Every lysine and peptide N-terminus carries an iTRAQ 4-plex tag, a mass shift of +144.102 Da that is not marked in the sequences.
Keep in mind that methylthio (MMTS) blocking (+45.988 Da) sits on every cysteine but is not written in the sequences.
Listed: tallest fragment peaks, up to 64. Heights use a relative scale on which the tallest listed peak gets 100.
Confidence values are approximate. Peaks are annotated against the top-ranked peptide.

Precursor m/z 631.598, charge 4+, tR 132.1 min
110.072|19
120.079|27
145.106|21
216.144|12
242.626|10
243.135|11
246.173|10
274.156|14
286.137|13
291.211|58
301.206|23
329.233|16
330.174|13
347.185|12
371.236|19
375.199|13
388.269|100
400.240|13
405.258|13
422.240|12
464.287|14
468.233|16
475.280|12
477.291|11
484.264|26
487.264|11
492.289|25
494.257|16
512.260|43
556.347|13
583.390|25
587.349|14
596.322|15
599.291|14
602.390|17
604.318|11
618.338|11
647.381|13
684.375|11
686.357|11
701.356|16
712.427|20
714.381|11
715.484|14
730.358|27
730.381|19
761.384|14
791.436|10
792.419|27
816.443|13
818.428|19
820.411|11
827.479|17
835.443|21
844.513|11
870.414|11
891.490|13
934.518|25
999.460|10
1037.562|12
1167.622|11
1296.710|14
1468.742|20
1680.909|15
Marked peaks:
583.390,y5
712.427,y6 +E
492.289,y8(2+) +RD
1296.710,y11 +LEA
791.436,y14(2+) +LGD
1680.909,y15 +V
274.156,b1 +E
375.199,b2 +T
512.260,b3 +H
730.358,b5 +FA
1037.562,y9-NH3
494.257,b3-H2O
484.264,a3
286.137,internal LGD
110.072,immonium H
120.079,immonium F
First choice: ETHFALVLGDLEARDEPVLVR (0.99)
Formula: C110[13C]3H183N30[15N]O34
Calculated monoisotopic mass: 2522.3615 Da
Matched intensity: 28%
Bond coverage: 10 of 20
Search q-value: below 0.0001
Source protein: 3,4-dihydroxy-2-butanone 4-phosphate synthase (ribB, A0A2W1KJP2)
Position in protein: 236-256
Organism: Acidithiobacillus ferrooxidans
Measured neutral mass: 2522.363 Da
Order not shown by the fragments: F4-A5, L8-D10, L11-A13, R14-D15, P17-R21

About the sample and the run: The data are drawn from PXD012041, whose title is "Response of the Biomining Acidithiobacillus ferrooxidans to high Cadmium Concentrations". Sample origin: Acidithiobacillus ferrooxidans ATCC 53993. Conditions of this sample: strain: ATCC 53993; material: cells; itraq mix: control (114), adapted to 100 mM CdSO4 (115), 60 min shock in 75 mM CdSO4 (116). Proteins were subjected to digestion with trypsin. The measurements were made on TripleTOF 5600.